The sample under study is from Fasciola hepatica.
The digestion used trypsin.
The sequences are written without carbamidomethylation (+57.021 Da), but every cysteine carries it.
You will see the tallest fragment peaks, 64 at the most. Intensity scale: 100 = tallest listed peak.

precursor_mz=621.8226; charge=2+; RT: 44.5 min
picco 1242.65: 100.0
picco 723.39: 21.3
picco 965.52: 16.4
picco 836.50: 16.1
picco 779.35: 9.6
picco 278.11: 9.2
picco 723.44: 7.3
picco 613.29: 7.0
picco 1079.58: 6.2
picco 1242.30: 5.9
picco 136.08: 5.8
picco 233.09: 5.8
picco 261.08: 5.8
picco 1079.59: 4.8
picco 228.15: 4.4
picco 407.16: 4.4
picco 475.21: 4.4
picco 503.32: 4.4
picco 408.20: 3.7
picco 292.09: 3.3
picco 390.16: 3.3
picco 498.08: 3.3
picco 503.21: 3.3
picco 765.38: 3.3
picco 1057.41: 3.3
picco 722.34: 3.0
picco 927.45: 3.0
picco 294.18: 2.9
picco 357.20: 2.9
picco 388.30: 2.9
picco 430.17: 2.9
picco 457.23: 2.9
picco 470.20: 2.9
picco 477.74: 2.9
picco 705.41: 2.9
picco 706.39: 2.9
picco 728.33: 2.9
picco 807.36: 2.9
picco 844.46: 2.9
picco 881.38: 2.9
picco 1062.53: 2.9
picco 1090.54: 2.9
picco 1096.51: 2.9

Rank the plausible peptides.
{"YNELGYDKLK": 0.99}

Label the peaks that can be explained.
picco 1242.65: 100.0 precursor
picco 723.39: 21.3 y6
picco 965.52: 16.4 y8
picco 836.50: 16.1 y7
picco 779.35: 9.6 ?
picco 278.11: 9.2 b2
picco 723.44: 7.3 ?
picco 613.29: 7.0 ?
picco 1079.58: 6.2 y9
picco 1242.30: 5.9 ?
picco 136.08: 5.8 ?
picco 233.09: 5.8 ?
picco 261.08: 5.8 b2-NH3
picco 1079.59: 4.8 ?
picco 228.15: 4.4 ?
picco 407.16: 4.4 b3
picco 475.21: 4.4 ?
picco 503.32: 4.4 y4
picco 408.20: 3.7 ?
picco 292.09: 3.3 ?
picco 390.16: 3.3 ?
picco 498.08: 3.3 ?
picco 503.21: 3.3 b4-NH3
picco 765.38: 3.3 ?
picco 1057.41: 3.3 ?
picco 722.34: 3.0 ?
picco 927.45: 3.0 ?
picco 294.18: 2.9 ?
picco 357.20: 2.9 ?
picco 388.30: 2.9 ?
picco 430.17: 2.9 ?
picco 457.23: 2.9 ?
picco 470.20: 2.9 ?
picco 477.74: 2.9 ?
picco 705.41: 2.9 y6-H2O
picco 706.39: 2.9 y6-NH3
picco 728.33: 2.9 ?
picco 807.36: 2.9 ?
picco 844.46: 2.9 ?
picco 881.38: 2.9 ?
picco 1062.53: 2.9 y9-NH3
picco 1090.54: 2.9 ?
picco 1096.51: 2.9 b9

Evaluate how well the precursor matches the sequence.
Since the calculated m/z is 621.8219, the error works out to +1.2 ppm.

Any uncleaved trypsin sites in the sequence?
Total missed: 1 (after K8).

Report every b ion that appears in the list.
b2, b3 and b9.